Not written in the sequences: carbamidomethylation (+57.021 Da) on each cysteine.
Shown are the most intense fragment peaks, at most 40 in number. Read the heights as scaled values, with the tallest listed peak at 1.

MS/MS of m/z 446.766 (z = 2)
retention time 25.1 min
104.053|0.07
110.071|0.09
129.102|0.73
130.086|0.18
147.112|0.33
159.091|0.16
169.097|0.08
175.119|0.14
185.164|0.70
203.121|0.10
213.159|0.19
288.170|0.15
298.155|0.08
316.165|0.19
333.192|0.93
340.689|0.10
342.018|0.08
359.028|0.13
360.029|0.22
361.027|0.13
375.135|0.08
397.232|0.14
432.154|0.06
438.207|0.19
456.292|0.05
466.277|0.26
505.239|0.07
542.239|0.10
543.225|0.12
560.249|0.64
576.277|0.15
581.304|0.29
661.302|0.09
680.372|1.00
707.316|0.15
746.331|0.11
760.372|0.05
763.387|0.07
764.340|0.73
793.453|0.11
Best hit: VIVDKYR [very high]
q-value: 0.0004
Taxon: Homo sapiens
Stretches of unproven order: K5-Y6
Assigned peaks: y(1) 175.119 | y(3) 466.277 | y(4) 581.304 | y(5) 680.372 | y(5)²⁺ 340.689 | y(6) 793.453 | y(6)²⁺ 397.232 | b(2) 213.159 | a(2) 185.164
Probable second peptide in the scan: KGMAGDWK (2+, m/z 446.72): y(1) 147.112 | y(2) 333.192 | y(4) 505.239 | b(6) 560.249 | y(5) 576.277 | y(6) 707.316 | b(7) 746.331 | y(7) 764.340

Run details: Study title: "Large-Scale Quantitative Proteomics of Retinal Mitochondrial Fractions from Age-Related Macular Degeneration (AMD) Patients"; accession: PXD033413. This one is from Homo sapiens. The sample: material: retinal pigment epithelium, organelle-enriched fraction; clinical group: no AMD (Minnesota Grading System stage 1). The protein sample was treated with trypsin for digestion. Note that the instrument was Orbitrap Fusion Lumos.